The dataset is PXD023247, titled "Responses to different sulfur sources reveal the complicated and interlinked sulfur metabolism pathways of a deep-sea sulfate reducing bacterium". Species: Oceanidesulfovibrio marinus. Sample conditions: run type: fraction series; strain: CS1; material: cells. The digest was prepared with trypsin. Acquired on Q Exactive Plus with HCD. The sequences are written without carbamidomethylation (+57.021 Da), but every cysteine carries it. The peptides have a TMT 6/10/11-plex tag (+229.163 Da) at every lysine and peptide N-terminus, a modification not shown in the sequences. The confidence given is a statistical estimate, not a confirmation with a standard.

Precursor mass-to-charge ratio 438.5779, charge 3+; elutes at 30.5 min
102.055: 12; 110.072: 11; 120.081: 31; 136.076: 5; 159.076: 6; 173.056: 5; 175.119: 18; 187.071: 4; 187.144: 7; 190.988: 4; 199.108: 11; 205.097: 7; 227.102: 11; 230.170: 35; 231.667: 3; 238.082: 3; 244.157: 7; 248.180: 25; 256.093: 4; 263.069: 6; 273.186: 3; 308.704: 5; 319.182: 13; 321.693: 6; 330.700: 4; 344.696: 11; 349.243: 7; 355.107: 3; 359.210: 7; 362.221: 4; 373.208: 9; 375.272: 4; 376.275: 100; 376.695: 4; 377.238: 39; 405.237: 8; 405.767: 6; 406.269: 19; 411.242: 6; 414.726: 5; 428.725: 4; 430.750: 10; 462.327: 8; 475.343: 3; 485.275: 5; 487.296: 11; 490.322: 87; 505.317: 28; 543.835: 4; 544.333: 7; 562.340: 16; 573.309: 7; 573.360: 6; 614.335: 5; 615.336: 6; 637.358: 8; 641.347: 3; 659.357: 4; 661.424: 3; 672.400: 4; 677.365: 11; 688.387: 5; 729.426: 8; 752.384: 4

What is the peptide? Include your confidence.
FLM[Oxidation]DGEK
Posterior probability: 99%

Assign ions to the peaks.
376.275,y1
505.317,y2
562.340,y3
677.365,y4
377.238,b1
490.322,b2
637.358,b3
752.384,b4
244.157,y2-H2O^2+
544.333,y3-H2O
659.357,y4-H2O
573.360,b3-CH4SO
688.387,b4-CH4SO
349.243,a1
462.327,a2
159.076,internal GE-CO
173.056,internal DG
187.071,internal GE
263.069,internal M[Oxidation]D
102.055,immonium E
120.081,immonium F
230.170,tag ion